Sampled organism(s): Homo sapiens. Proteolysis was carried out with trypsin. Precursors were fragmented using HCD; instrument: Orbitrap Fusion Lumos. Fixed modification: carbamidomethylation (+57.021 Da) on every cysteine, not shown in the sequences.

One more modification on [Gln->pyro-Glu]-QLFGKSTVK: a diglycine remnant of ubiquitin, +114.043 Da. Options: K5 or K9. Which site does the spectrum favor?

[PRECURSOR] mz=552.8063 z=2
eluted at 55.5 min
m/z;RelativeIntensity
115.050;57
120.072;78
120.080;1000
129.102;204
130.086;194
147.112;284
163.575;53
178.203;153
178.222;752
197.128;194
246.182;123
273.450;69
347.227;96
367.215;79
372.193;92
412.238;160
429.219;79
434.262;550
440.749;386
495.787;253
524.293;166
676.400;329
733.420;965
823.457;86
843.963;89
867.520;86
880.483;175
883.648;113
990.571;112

So it is K5: [Gln->pyro-Glu]-QLFGK[GG]STVK. On the basis of y1 at 147.112, y2 at 246.182 and y4 at 434.262, the site that fits is K5, not K9.

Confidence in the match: 99%
Matched peaks: y1 (147.112), y2 (246.182), y3 (347.227), y4 (434.262), y5 (676.400), y6 (733.420), y6^2 (367.215), y7 (880.483), y7^2 (440.749), b3 (372.193), b4 (429.219), y1-H2O (129.102), y1-NH3 (130.086), a2 (197.128), imm F (120.080)